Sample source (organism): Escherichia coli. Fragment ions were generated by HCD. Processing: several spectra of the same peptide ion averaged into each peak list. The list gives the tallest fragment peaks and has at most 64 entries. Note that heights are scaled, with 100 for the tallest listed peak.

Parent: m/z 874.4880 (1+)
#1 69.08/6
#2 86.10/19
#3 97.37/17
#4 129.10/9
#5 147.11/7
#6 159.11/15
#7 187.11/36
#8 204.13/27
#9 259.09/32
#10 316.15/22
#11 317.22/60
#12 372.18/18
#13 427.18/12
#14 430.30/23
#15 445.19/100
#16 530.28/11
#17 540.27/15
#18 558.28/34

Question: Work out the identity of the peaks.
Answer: 147.11: y1; 204.13: y2; 317.22: y3; 430.30: y4; 187.11: b2; 316.15: b3; 445.19: b4; 558.28: b5; 129.10: y1-H2O; 427.18: b4-H2O; 540.27: b5-H2O; 159.11: a2; 530.28: a5; 259.09: int. EE; 372.18: int. EEI; 86.10: imm(L/I)

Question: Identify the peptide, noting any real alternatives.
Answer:
1. SVEEILGK	confident

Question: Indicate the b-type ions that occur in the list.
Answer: b2, b3, b4 and b5.